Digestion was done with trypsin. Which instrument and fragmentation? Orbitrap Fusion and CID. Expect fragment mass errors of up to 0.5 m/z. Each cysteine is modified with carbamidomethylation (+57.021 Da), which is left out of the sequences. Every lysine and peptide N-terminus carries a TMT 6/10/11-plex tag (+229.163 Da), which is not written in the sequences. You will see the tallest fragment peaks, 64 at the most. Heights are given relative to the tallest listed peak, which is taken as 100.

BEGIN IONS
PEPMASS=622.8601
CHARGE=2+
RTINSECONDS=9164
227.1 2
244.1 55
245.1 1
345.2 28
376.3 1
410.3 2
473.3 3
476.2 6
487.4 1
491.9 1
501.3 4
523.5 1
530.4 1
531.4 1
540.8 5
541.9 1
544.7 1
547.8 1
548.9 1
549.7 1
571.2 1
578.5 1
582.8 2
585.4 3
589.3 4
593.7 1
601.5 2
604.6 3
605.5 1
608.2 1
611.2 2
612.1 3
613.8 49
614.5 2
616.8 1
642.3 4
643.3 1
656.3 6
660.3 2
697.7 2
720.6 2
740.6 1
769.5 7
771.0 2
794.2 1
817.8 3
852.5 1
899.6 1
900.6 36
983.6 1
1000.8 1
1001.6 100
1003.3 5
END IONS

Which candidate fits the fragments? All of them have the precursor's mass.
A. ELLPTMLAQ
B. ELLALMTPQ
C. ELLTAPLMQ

B

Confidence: 99%
Labelled peaks:
244.1 → y2
345.2 → y3
476.2 → y4
589.3 → y5
585.4 → b3
656.3 → b4
769.5 → b5
900.6 → b6
1001.6 → b7
642.3 → y6-H2O
613.8 → prec-H2O++